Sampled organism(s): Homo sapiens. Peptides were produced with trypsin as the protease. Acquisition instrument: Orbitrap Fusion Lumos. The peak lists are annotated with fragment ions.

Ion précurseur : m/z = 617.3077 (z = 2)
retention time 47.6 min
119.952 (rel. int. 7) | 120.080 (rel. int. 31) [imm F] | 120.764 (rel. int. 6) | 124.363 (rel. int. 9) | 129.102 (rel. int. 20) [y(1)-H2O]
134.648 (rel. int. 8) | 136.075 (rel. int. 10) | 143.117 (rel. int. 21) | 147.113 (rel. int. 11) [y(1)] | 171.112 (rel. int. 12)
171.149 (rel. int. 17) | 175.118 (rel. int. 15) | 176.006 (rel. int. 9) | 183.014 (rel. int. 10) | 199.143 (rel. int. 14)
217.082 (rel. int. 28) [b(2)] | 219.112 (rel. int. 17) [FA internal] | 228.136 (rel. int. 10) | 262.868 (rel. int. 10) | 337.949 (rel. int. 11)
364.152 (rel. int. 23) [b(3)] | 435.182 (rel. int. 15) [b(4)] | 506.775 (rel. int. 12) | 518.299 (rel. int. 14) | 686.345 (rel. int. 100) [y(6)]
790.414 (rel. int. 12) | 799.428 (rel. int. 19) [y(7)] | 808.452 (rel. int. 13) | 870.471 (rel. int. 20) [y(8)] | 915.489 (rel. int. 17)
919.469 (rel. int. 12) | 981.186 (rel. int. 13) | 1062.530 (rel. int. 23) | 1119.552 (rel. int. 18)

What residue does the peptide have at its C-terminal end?
Lysine [K].

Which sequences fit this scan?
TDFALPNQEAK, probability 0.99

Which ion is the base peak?
m/z 686.345 is assigned as y(6), that is, the last 6 residues (PNQEAK), charge 1+.

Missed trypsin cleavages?
Zero missed sites.